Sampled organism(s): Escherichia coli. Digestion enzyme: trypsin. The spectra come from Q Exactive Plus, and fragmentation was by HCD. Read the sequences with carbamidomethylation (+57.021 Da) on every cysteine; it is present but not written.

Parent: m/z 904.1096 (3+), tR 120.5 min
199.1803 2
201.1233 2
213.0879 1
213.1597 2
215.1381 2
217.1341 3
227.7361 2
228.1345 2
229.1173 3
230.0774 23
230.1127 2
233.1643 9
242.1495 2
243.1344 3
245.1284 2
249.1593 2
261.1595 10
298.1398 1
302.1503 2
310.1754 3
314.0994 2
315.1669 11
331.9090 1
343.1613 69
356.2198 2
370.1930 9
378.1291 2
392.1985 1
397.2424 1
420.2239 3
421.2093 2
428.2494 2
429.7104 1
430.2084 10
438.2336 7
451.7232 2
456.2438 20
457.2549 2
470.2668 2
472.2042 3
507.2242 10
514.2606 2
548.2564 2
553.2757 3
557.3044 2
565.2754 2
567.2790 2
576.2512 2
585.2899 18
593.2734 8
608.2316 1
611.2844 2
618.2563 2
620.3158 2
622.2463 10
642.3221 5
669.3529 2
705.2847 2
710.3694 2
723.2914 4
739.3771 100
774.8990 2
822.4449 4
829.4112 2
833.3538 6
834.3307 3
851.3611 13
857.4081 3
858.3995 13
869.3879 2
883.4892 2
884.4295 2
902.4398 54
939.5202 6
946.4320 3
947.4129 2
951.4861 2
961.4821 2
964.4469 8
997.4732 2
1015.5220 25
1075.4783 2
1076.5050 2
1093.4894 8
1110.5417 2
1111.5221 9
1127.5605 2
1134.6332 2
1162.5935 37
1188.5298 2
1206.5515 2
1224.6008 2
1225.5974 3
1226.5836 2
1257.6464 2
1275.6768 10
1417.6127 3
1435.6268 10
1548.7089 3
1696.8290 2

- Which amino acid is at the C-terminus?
  K = lysine.

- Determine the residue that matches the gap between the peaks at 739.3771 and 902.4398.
  Here the gap is 163.0627, a match for tyrosine (Y) with its residue mass of 163.0633.

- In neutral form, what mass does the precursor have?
  2709.307 Da, the result of (m/z minus 1.00728) times 3.

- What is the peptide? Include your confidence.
  #1 NDLIEPFFDDTQIFIYPGFQYK (prob. 99%)

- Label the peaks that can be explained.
  201.1233	int(DL-CO)
215.1381	int(IE-CO)
217.1341	int(PF-CO)
229.1173	int(DL)
230.0774	b2
230.1127	int(TQ)
233.1643	int(IF-CO)
242.1495	int(QI)
243.1344	int(IE)
245.1284	int(PF)
261.1595	int(IF)
302.1503	int(PGF)
310.1754	y2
315.1669	a3
343.1613	b3
356.2198	int(LIE)
370.1930	y6++
378.1291	int(FDD)
392.1985	int(PFF)
420.2239	y3-H2O
421.2093	y3-NH3
428.2494	a4
430.2084	int(PGFQ)
438.2336	y3
451.7232	y7++
456.2438	b4
507.2242	int(PFFD)
567.2790	b5-H2O
585.2899	b5
593.2734	int(PGFQY)
622.2463	int(PFFDD)
642.3221	y5
739.3771	y6
829.4112	b7
902.4398	y7
1015.5220	y8
1162.5935	y9
1188.5298	b10-H2O
1275.6768	y10
1417.6127	b12-H2O
1435.6268	b12
1548.7089	b13